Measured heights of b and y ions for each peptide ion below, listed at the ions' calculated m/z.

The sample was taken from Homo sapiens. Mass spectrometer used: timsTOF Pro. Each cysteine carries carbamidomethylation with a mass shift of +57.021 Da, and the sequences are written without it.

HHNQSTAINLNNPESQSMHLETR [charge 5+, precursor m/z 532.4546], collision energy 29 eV
275.125 : 100.0 (b2)
388.675 : 37.9 (b7^2)
389.168 : 60.0 (b3)
405.209 : 82.9 (y3)
445.217 : 20.7 (b8^2)
502.239 : 88.6 (b9^2)
517.227 : 48.6 (b4)
518.293 : 35.7 (y4)
544.761 : 65.0 (y9^2)
604.259 : 59.3 (b5)
609.283 : 30.0 (y10^2)
655.352 : 97.9 (y5)
657.809 : 75.7 (y11^2)
705.306 : 52.9 (b6)
776.343 : 35.0 (b7)
786.393 : 90.0 (y6)
873.425 : 12.9 (y7)
889.427 : 38.6 (b8)
1001.483 : 49.3 (y8)
1003.470 : 71.4 (b9)
1088.515 : 37.9 (y9)

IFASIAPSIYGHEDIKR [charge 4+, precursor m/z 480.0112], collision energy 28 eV
261.160 : 16.3 (b2)
303.214 : 33.5 (y2)
330.687 : 66.9 (y5^2)
332.197 : 58.5 (b3)
399.217 : 39.6 (y6^2)
416.298 : 76.4 (y3)
419.229 : 41.8 (b4)
427.728 : 49.0 (y7^2)
509.259 : 55.9 (y8^2)
531.325 : 100.0 (y4)
532.313 : 30.0 (b5)
565.801 : 41.8 (y9^2)
603.350 : 30.8 (b6)
609.317 : 43.0 (y10^2)
629.335 : 20.5 (b12^2)
657.844 : 52.5 (y11^2)
660.367 : 49.8 (y5)
693.362 : 48.7 (y12^2)
693.856 : 60.1 (b13^2)
787.435 : 16.0 (b8)
793.420 : 46.4 (y14^2)
797.426 : 20.2 (y6)
854.448 : 47.5 (y7)
1017.511 : 41.1 (y8)
1130.595 : 23.2 (y9)
1217.627 : 12.2 (y10)

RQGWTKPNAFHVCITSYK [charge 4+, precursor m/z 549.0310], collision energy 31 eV
285.167 : 42.2 (b2)
310.176 : 29.6 (y2)
342.188 : 91.8 (b3)
397.208 : 41.5 (y3)
498.256 : 99.3 (y4)
528.268 : 33.3 (b4)
577.787 : 72.6 (y9^2)
593.809 : 6.7 (b10^2)
611.340 : 41.5 (y5)
613.305 : 80.0 (y10^2)
629.315 : 48.1 (b5)
662.339 : 36.3 (b11^2)
711.873 : 55.6 (b12^2)
718.853 : 100.0 (y12^2)
757.410 : 57.8 (b6)
771.371 : 32.6 (y6)
968.506 : 41.5 (b8)
1007.498 : 71.1 (y8)
1039.543 : 17.0 (b9)
1154.566 : 19.3 (y9)
1186.612 : 46.7 (b10)

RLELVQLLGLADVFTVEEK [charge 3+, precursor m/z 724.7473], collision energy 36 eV
512.319 : 100.0 (b4)
605.314 : 71.3 (y5)
611.388 : 41.5 (b5)
661.396 : 91.5 (b12^2)
739.446 : 70.2 (b6)
752.383 : 75.5 (y6)
852.530 : 45.8 (b7)
884.522 : 68.1 (b16^2)
887.503 : 50.0 (y16^2)
966.478 : 93.6 (y8)
1022.636 : 35.1 (b9)
1037.515 : 22.3 (y9)

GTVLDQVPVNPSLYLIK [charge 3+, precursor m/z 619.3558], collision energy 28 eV
536.344 : 61.2 (y4)
572.342 : 100.0 (y10^2)
614.314 : 52.4 (b6)
621.876 : 43.7 (y11^2)
649.428 : 47.6 (y5)
713.383 : 9.7 (b7)
736.460 : 97.1 (y6)
833.513 : 89.3 (y7)
909.504 : 78.7 (b9)
947.556 : 57.3 (y8)
1046.625 : 63.1 (y9)
1143.677 : 28.1 (y10)